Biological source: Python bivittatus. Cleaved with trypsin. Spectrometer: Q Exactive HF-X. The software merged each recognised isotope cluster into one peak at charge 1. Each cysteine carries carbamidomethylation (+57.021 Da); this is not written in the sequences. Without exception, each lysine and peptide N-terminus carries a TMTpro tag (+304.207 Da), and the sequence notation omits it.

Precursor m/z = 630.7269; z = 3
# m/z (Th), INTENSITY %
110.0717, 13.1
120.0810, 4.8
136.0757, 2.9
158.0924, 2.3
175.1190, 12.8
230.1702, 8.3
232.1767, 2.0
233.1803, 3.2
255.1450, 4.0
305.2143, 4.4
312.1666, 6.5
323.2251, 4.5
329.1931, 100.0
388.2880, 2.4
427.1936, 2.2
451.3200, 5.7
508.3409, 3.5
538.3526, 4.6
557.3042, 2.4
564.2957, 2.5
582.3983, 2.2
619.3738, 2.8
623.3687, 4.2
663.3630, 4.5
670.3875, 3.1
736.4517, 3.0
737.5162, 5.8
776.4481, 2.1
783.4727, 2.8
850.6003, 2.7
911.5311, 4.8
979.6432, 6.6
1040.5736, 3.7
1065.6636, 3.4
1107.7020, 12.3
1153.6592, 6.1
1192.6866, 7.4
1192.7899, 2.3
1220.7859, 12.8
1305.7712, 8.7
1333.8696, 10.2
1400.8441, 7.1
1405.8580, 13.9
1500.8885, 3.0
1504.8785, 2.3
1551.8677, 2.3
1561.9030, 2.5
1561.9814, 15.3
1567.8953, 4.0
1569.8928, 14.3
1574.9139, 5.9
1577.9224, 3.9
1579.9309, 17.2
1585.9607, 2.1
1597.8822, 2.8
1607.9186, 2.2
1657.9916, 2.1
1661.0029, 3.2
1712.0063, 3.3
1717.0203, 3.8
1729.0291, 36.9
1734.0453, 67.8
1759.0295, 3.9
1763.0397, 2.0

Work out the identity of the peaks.
158.0924 → y1-NH3
175.1190 → y1
255.1450 → y2-NH3
305.2143 → cleaved tag
312.1666 → y3-NH3
329.1931 → y3
427.1936 → y4-NH3
557.3042 → y5
670.3875 → y6
737.5162 → b1
783.4727 → y7
850.6003 → b2
911.5311 → y8
979.6432 → b3
1040.5736 → y9
1107.7020 → b4
1153.6592 → y10
1192.7899 → a5
1220.7859 → b5
1333.8696 → b6
1561.9814 → b8

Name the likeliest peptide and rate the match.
{"KLEQLLLDGPR": "secure, 99%"}

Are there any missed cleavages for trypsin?
The chain stayed uncut after K1, which makes 1.

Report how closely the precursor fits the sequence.
The m/z should be 630.7271 in theory, so the error is -0.3 ppm.

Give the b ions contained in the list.
b1, b2, b3, b4, b5, b6 and b8.